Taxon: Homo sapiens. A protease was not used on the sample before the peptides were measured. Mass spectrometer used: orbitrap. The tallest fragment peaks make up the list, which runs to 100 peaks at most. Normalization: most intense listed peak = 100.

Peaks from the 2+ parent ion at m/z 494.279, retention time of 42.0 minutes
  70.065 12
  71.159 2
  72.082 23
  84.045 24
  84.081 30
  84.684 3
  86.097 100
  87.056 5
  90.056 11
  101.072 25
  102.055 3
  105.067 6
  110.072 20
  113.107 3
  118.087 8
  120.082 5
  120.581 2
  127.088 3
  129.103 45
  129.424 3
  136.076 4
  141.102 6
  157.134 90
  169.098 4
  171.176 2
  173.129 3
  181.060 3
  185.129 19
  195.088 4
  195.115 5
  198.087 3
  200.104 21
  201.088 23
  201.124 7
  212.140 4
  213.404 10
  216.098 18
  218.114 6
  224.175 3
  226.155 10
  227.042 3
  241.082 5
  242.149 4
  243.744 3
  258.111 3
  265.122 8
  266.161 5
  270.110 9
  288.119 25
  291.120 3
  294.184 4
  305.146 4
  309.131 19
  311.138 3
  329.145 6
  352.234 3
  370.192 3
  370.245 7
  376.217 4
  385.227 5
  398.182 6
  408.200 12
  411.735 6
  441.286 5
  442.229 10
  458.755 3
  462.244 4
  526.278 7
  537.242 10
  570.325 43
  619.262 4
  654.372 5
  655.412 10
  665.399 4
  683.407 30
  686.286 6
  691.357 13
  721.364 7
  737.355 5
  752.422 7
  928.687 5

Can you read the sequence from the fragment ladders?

For precursor m/z 494.279 and charge 2+: neutral mass 986.543 Da.

y ions read from the C-terminal end; the starting point is water plus a proton (19.018):
y1 90.056: +71.038 = A
y2 218.114: +128.058 = Q
y3 305.146: +87.032 = S
The last y ion falls 682.40 short of MH+, which corresponds to an unread stretch

b series, N-terminal residue first, counted from a proton (1.007):
b 370.245: +369.238 = an unread stretch
b 441.286: +71.041 = A
b 570.325: +129.039 = E
b 683.407: +113.082 = L/I
From the last b ion to the whole peptide (MH+ - H2O): 286.13 = an unread stretch

Sequence with mass gaps: [369.238]AELSQA. Each L may be isoleucine.

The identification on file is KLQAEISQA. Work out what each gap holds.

KLQ weighs 369.238, for the gap of 369.238.
The peptide's calculated mass is 986.540 Da.

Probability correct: 0.99
Interpreted peaks: imm. E-H2O = 84.045; imm. K-NH3 = 84.081; imm. L/I = 86.097; y1 = 90.056; imm. Q = 101.072; imm. E = 102.055; y2-H2O = 200.104; y2-NH3 = 201.088; b4-H2O 2+ = 212.140; y2 = 218.114; b2-H2O = 224.175; y3-NH3 = 288.119; y3 = 305.146; internal QAE-H2O = 311.138; internal QAE = 329.145; b3-H2O = 352.234; b3 = 370.245; b4 = 441.286; internal LQAE = 442.229; b5 = 570.325; a6 = 655.412; b6-H2O = 665.399; b6 = 683.407; b7-H2O = 752.422